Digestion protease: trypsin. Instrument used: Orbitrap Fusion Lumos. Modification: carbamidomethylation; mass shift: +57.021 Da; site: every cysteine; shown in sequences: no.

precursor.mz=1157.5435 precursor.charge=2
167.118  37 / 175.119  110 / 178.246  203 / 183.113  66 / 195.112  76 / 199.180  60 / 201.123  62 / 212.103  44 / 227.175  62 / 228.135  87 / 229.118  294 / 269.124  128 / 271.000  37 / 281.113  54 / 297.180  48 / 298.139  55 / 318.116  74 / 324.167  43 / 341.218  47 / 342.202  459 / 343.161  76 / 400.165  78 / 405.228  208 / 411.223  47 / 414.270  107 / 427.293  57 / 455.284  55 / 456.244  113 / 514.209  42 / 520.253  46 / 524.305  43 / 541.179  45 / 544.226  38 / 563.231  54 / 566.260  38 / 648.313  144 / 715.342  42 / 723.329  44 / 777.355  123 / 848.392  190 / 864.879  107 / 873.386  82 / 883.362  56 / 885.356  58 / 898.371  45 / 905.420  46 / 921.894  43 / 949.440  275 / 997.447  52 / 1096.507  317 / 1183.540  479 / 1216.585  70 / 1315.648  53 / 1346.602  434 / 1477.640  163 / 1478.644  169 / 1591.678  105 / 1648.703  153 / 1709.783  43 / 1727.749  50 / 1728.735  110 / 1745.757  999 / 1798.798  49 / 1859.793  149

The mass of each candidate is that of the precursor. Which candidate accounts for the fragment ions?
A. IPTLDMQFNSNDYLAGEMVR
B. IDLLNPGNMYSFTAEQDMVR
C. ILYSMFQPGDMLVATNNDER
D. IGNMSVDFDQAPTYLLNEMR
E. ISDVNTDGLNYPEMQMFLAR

Result: B, IDLLNPGNMYSFTAEQDMVR. Matched b and y fragment ions: 2 for A, 19 for B, 2 for C, 1 for D and 2 for E.

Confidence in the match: near certain, 99%
Explained peaks:
y15	1745.757
y10	1183.540
b3	342.202
y11	1346.602
y9	1096.507
b2	229.118
y8	949.440
y3	405.228
y7	848.392
y12 iso1	1478.644
y12	1477.640
y14	1648.703
y16	1859.793
y5	648.313
int(NPG)	269.124
y6	777.355
int(DLLN)	456.244
y1	175.119
y15-17	1728.735
y13	1591.678
int(LN)	228.135
y15^2	873.386
int(PGNM)	400.165
a2	201.123
int(LL)	227.175
int(LL-28)	199.180
a4	427.293
b4	455.284
int(PGNMY)	563.231
y15-18	1727.749
int(LLN)	341.218
y4	520.253
int(NP)	212.103
y16-17^2	921.894